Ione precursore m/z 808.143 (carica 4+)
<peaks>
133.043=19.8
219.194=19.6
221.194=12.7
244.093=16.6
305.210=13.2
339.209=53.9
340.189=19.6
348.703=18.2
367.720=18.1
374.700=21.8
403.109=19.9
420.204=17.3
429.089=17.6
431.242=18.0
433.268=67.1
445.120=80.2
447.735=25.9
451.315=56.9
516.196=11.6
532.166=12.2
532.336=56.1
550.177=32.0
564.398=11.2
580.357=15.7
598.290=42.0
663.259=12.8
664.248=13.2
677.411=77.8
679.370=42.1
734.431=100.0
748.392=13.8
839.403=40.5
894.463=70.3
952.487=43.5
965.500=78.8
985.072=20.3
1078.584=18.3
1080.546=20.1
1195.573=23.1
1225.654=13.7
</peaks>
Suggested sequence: (itraq8)-QVM(ox)C(cam)LQDFFGDDDIFIAC(cam)GPEK(itraq8)
Est. probability: 99%
Not ruled out: none close
Bonds covered: 15 of 21
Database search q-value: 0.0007
Neutral mass: 3228.543 Da
Stretches of unproven order: F8-I14
Interpreted peaks:
133.04	immonium C(cam)
244.09	int. QD
305.21	cleaved tag
339.21	y3++
367.72	y4++
403.11	int. GDDD
433.27	b1
447.74	y5++
451.32	y1
532.34	b2
580.36	y2
677.41	y3
679.37	b3
734.43	y4
839.40	b4
894.46	y5
952.49	b5
965.50	y6
1078.58	y7
1080.55	b6
1195.57	b7
1225.65	y8

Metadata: In terms of species, the sample is from Rattus rattus. Recorded for this sample: material: INS-1E insulinoma cells; strain: INS-1E. Digestion of the proteins employed trypsin. Instrument used: LTQ Orbitrap Velos. Fragmentation used: HCD.